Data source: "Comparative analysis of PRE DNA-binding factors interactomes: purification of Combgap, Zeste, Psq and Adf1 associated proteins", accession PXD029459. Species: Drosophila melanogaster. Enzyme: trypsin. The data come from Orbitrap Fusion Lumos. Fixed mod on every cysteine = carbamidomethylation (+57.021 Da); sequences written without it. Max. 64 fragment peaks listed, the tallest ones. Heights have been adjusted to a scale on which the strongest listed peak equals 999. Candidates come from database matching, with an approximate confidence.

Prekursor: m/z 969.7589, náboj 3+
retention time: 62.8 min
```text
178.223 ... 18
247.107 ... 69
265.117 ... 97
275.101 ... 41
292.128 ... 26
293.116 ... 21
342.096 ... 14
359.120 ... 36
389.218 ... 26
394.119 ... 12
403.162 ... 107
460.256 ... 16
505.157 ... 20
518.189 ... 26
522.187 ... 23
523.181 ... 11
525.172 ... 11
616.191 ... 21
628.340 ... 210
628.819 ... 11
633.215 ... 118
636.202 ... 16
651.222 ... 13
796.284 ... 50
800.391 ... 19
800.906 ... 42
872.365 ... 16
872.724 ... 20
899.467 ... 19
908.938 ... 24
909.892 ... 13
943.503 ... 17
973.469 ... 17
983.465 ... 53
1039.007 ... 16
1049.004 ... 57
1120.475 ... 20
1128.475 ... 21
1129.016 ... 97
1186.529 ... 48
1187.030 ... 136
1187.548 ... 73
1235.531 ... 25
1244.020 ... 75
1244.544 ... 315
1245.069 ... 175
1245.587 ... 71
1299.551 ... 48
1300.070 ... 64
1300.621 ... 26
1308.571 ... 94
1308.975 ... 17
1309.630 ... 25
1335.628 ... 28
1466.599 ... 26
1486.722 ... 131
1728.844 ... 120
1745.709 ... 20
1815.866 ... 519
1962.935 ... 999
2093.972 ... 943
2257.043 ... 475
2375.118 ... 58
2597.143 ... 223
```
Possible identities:
  EYQDDYMFSEITEEVERDPAAGGGAK (very strong)
Modified residues: none
Monoisotopic mass: 2906.2552 Da
Matched intensity: 72%
Order not shown by the fragments: E1-Y2, Q3-D4, T12-E13, E14-E16, R17-D18, P19-A20, G22-K26
Annotated peaks:
```text
178.223 ... 18 "?"
247.107 ... 69 "?"
265.117 ... 97 "a2"
275.101 ... 41 "b2-H2O"
292.128 ... 26 "int YQ"
293.116 ... 21 "b2"
342.096 ... 14 "?"
359.120 ... 36 "int QDD"
389.218 ... 26 "y5"
394.119 ... 12 "?"
403.162 ... 107 "b3-H2O"
460.256 ... 16 "y6"
505.157 ... 20 "?"
518.189 ... 26 "b4-H2O"
522.187 ... 23 "?"
523.181 ... 11 "?"
525.172 ... 11 "?"
616.191 ... 21 "?"
628.340 ... 210 "y8"
628.819 ... 11 "y13(2+)"
633.215 ... 118 "b5-H2O"
636.202 ... 16 "?"
651.222 ... 13 "b5"
796.284 ... 50 "b6-H2O"
800.391 ... 19 "y16(2+)"
800.906 ... 42 "?"
872.365 ... 16 "?"
872.724 ... 20 "?"
899.467 ... 19 "y10"
908.938 ... 24 "?"
909.892 ... 13 "?"
943.503 ... 17 "?"
973.469 ... 17 "y19-NH3(2+)"
983.465 ... 53 "?"
1039.007 ... 16 "?"
1049.004 ... 57 "?"
1120.475 ... 20 "?"
1128.475 ... 21 "?"
1129.016 ... 97 "y21(2+)"
1186.529 ... 48 "y22(2+)"
1187.030 ... 136 "?"
1187.548 ... 73 "?"
1235.531 ... 25 "y23-NH3(2+)"
1244.020 ... 75 "?"
1244.544 ... 315 "?"
1245.069 ... 175 "?"
1245.587 ... 71 "?"
1299.551 ... 48 "y24-NH3(2+)"
1300.070 ... 64 "?"
1300.621 ... 26 "?"
1308.571 ... 94 "?"
1308.975 ... 17 "?"
1309.630 ... 25 "?"
1335.628 ... 28 "?"
1466.599 ... 26 "?"
1486.722 ... 131 "y15"
1728.844 ... 120 "y17"
1745.709 ... 20 "?"
1815.866 ... 519 "y18"
1962.935 ... 999 "y19"
2093.972 ... 943 "y20"
2257.043 ... 475 "y21"
2375.118 ... 58 "?"
2597.143 ... 223 "y24-H2O"
```